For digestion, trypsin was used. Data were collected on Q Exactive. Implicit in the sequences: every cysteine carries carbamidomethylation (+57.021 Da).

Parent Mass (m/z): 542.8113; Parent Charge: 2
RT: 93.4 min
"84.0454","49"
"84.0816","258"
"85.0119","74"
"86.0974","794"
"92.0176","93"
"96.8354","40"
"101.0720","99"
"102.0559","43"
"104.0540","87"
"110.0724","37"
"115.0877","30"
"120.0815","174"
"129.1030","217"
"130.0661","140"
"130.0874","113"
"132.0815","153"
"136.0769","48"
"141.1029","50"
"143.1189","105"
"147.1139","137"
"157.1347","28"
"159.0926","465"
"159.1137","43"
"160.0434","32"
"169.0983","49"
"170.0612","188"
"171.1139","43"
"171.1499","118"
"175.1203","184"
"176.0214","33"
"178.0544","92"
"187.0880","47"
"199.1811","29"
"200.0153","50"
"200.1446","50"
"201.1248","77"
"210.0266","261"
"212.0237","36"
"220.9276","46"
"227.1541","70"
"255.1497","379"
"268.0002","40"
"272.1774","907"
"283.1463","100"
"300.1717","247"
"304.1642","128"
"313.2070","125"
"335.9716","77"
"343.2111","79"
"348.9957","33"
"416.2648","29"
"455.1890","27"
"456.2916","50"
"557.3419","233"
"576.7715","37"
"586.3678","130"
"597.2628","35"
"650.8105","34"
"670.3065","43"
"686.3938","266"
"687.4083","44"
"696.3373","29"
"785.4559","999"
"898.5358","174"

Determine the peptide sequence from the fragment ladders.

The precursor m/z of 542.8113 at charge 2+ translates to a neutral mass of 1083.608 Da.

The y series goes from the C-terminus, and its starting value is water plus a proton (19.018):
y1 175.1203: +156.1025 = R
y3 343.2111: +168.0908 = a gap (could be A + P, in either order)
y4 456.2916: +113.0805 = L/I
y5 557.3419: +101.0503 = T
y6 686.3938: +129.0519 = E
y7 785.4559: +99.0621 = V
y8 898.5358: +113.0799 = L/I
From the final y ion to the whole peptide (MH+): 186.08 = W

These singly charged ions give only part of the sequence: WLVETL{168.0908}R. Any L could be I.

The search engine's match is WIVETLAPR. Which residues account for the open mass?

- AP: calculated 168.090, observed 168.0908
Peptide mass: 1083.608 Da (calculated).

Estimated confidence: very high, 99%
What each peak is:
84.0454	immonium E-H2O
86.0974	immonium L/I
102.0559	immonium E
141.1029	int(AP-CO)
159.0926	immonium W
169.0983	int(AP)
175.1203	y1
255.1497	y2-NH3
272.1774	a2
300.1717	b2
343.2111	y3
456.2916	y4
557.3419	y5
686.3938	y6
785.4559	y7
898.5358	y8